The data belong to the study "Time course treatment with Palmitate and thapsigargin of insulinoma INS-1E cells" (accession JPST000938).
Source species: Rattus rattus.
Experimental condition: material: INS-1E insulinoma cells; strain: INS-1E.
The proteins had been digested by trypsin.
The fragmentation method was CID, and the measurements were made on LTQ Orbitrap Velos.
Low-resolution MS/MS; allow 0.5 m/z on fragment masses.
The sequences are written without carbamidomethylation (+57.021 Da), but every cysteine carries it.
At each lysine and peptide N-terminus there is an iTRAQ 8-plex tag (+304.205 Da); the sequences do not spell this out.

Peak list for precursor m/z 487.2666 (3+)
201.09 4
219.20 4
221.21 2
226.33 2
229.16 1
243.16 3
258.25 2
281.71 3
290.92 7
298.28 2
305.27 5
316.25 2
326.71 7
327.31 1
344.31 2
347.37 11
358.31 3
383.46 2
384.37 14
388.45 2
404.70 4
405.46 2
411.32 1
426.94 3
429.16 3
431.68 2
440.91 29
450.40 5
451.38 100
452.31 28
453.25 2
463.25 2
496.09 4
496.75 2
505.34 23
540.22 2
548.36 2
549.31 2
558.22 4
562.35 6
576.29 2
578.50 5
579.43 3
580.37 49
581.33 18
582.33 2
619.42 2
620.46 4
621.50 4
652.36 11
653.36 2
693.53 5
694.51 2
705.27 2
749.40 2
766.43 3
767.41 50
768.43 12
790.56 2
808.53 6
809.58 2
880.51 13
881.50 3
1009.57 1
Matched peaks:
* 226.33 = y1++
* 347.37 = y3++
* 384.37 = b4++
* 404.70 = y4++
* 451.38 = y1+
* 562.35 = y2-H2O+
* 580.37 = y2+
* 652.36 = b3+
* 653.36 = b3+ isotope
* 693.53 = y3+
* 694.51 = y3+ isotope
* 767.41 = b4+
* 768.43 = b4+ isotope
* 808.53 = y4+
* 809.58 = y4+ isotope
* 880.51 = b5+
* 881.50 = b5+ isotope
* 1009.57 = b6+
Suggested sequence: M(ox)EADLEK
Est. probability: 99%
Close rivals: n/a
Modifications: oxidation on M1
Formula: C48[13C]14H106N14[15N]2O21S
Matched intensity: 58%
Cleavages seen: 4 of 6
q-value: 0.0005
Order not shown by the fragments: M1-A3